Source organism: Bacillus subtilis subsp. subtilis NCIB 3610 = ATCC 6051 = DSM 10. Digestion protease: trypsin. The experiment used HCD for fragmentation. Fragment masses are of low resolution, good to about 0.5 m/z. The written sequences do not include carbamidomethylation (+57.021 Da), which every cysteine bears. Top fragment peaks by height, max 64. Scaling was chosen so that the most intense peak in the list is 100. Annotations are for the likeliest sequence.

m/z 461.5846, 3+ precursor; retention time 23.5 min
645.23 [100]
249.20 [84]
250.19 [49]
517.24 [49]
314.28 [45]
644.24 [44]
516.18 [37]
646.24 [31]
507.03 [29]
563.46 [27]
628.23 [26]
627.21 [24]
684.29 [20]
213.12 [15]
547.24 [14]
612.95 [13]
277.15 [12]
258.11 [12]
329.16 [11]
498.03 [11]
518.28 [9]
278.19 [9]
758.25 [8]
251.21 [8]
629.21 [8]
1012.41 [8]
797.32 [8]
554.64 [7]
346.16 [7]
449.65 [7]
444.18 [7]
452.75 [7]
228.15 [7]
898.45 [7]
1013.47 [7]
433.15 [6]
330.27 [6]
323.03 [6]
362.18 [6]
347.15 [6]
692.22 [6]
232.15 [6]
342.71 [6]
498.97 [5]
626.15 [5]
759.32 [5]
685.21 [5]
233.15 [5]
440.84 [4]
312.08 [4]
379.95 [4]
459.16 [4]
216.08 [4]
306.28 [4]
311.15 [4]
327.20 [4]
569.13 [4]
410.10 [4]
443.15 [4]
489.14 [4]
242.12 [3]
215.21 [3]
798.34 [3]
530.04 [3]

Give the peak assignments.
y(3) 362.18 | y(4) 433.15 | y(5) 547.24 | y(6) 684.29 | y(6)^2+ 342.71 | y(7) 797.32 | y(8) 898.45 | y(8)^2+ 449.65 | y(9) 1012.41 | y(9)^2+ 507.03 | y(10)^2+ 563.46 | y(11)^2+ 612.95 | b(3) 258.11 | y(6) isotope 685.21 | y(7) isotope 798.34

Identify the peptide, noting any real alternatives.
1. SAVINTLHNASQK: confident, 99%

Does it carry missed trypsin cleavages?
There are none.

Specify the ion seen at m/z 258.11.
Identity of m/z 258.11: b(3) - the first 3 residues (SAV), charge 1+.